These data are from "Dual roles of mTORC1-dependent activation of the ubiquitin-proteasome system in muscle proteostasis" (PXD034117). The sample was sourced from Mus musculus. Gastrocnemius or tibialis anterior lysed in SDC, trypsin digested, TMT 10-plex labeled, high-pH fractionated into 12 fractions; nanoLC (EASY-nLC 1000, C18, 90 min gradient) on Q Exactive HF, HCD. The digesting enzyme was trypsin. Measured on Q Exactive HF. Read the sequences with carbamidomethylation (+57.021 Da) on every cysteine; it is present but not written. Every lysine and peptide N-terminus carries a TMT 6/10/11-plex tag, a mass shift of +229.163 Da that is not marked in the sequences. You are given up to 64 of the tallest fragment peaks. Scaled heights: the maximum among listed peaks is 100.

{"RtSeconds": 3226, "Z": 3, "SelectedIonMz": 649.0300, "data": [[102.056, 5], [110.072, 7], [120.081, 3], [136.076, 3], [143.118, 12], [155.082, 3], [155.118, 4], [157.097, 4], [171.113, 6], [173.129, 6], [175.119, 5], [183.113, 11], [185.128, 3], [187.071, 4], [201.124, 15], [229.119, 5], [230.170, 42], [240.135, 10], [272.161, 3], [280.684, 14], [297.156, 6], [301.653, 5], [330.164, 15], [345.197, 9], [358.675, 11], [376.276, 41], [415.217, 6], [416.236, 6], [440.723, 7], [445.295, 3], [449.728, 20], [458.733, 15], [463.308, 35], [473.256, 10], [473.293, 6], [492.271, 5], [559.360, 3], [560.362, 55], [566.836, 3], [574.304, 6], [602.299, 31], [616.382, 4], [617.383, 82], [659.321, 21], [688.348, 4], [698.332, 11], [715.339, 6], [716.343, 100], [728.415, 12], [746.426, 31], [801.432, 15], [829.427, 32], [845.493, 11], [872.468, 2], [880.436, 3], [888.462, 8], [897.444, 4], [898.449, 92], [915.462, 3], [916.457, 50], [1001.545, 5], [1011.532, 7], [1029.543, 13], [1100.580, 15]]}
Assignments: 102.056 = Imm-E; 143.118 = internal-GL-CO; 155.082 = internal-GP; 171.113 = internal-GL; 173.129 = internal-LS-CO; 183.113 = internal-LS-H2O; 185.128 = internal-LA; 187.071 = internal-GE; 201.124 = internal-LS; 229.119 = internal-VE; 230.170 = cleaved tag; 272.161 = internal-SLA; 280.684 = y3^2; 345.197 = b1; 376.276 = y1; 416.236 = b2; 445.295 = y2-H2O; 463.308 = y2; 473.256 = b3; 560.362 = y3; 574.304 = a4; 602.299 = b4; 617.383 = y4; 659.321 = b5; 688.348 = a6; 698.332 = b6-H2O; 716.343 = b6; 728.415 = y5-H2O; 746.426 = y5; 801.432 = a7; 829.427 = b7; 845.493 = y6; 888.462 = a8; 898.449 = b8-H2O; 916.457 = b8; 1001.545 = a9; 1011.532 = b9-H2O; 1029.543 = b9; 1100.580 = b10
Top candidate: DAGEGGLSLAVEGPSK
Conf.: 99%
Molecular formula: C78[13C]8H143N19[15N]2O29; Mass error: +5.8 ppm; Intensity explained: 84%; Bond coverage: 15 of 15; Protein: Filamin-C (Flnc, Q8VHX6); Residues: 1887-1902; Organism: Mus musculus; Order taken from the database: none